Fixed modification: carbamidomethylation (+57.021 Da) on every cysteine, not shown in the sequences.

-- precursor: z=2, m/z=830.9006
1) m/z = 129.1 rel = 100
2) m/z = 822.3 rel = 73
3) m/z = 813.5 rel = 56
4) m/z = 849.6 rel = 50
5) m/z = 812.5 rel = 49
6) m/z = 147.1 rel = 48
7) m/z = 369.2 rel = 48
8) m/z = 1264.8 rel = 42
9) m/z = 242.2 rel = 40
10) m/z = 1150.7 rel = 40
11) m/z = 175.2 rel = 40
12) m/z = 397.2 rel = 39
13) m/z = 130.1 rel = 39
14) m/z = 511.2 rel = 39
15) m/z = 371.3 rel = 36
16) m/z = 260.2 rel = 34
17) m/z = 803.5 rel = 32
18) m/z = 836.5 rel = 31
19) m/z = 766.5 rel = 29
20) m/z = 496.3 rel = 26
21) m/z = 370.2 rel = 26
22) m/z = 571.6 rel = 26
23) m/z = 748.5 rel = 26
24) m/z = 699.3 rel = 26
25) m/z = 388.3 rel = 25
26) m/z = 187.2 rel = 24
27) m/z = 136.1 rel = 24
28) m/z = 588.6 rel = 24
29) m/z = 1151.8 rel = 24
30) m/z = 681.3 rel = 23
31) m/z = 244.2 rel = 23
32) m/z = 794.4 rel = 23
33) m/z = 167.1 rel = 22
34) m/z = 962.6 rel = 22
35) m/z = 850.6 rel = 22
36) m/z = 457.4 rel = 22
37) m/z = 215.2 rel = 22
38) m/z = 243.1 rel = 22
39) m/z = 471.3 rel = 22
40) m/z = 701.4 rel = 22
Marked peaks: 147.1 -> y1, 388.3 -> y3, 588.6 -> y5, 748.5 -> y6, 849.6 -> y7, 962.6 -> y8, 1150.7 -> y10, 1264.8 -> y11, 397.2 -> b4, 511.2 -> b5, 699.3 -> b7, 812.5 -> b8, 457.4 -> b9++, 129.1 -> y1-H2O, 371.3 -> y3-NH3, 681.3 -> b7-H2O, 794.4 -> b8-H2O, 175.2 -> a2, 369.2 -> a4, 242.2 -> y2-H2O or b3-H2O, 260.2 -> b3 or y2, 701.4 -> y12++ or b13++, 822.3 -> parent-H2O++, 850.6 -> y7 isotope, 1151.8 -> y10 isotope
Candidates:
1. DSGHNSTITCSLQLK (99%)
Molecular formula: C67H113N21O26S | Theoretical neutral mass: 1659.7886 Da | Mass error: -1.2 ppm | Intensity explained: 69% | Bonds covered: 8 of 14 | Observed mass: 1659.787 Da

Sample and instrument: Sample species: Exaiptasia diaphana. The study asks how the identity of the dinoflagellate symbiont (native Breviolum minutum versus non-native Symbiodinium microadriaticum or Durusdinium trenchii) shapes the host proteome and metabolome response of the anemone Aiptasia to heat stress. Inoculated anemones were kept at control temperature or ramped to 32 °C, with 5 replicate jars per symbiont and temperature, and the host fraction was analysed. Protein digestion was performed with trypsin. Tandem mass spectra were obtained on Orbitrap Fusion Lumos by means of HCD fragmentation. Fragment m/z values are accurate only to about 0.5.